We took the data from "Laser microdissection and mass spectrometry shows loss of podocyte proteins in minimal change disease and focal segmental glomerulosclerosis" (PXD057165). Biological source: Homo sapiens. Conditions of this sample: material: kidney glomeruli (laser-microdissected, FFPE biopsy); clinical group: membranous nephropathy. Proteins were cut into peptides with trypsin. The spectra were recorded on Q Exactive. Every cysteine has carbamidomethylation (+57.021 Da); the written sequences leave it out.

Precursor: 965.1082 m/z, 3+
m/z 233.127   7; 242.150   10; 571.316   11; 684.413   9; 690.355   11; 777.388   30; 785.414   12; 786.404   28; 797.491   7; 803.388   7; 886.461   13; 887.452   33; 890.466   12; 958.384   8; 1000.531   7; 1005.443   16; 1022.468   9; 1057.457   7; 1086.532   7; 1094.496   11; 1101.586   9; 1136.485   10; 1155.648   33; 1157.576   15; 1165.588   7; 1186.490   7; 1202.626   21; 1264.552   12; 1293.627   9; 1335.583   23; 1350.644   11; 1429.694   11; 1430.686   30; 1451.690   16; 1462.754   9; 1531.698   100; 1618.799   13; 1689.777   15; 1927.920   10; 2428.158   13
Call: EEYGHNEVVEYDCNPNFIINGPK[Formyl]K - 0.30; else EEYGHNEVVEYDCNPNFIINGPKK[Formyl] - 0.05
Same sequence; the site is what is uncertain.
Ions assigned (first sequence):
m/z 233.127   7 ?; 242.150   10 ?; 571.316   11 y(5); 684.413   9 y(6); 690.355   11 ?; 777.388   30 ?; 785.414   12 ?; 786.404   28 ?; 797.491   7 y(7); 803.388   7 ?; 886.461   13 ?; 887.452   33 ?; 890.466   12 ?; 958.384   8 b(8); 1000.531   7 ?; 1005.443   16 ?; 1022.468   9 ?; 1057.457   7 b(9); 1086.532   7 ?; 1094.496   11 ?; 1101.586   9 ?; 1136.485   10 ?; 1155.648   33 y(10); 1157.576   15 ?; 1165.588   7 ?; 1186.490   7 b(10); 1202.626   21 ?; 1264.552   12 ?; 1293.627   9 ?; 1335.583   23 ?; 1350.644   11 ?; 1429.694   11 ?; 1430.686   30 ?; 1451.690   16 ?; 1462.754   9 ?; 1531.698   100 ?; 1618.799   13 ?; 1689.777   15 y(14)-H2O; 1927.920   10 ?; 2428.158   13 ?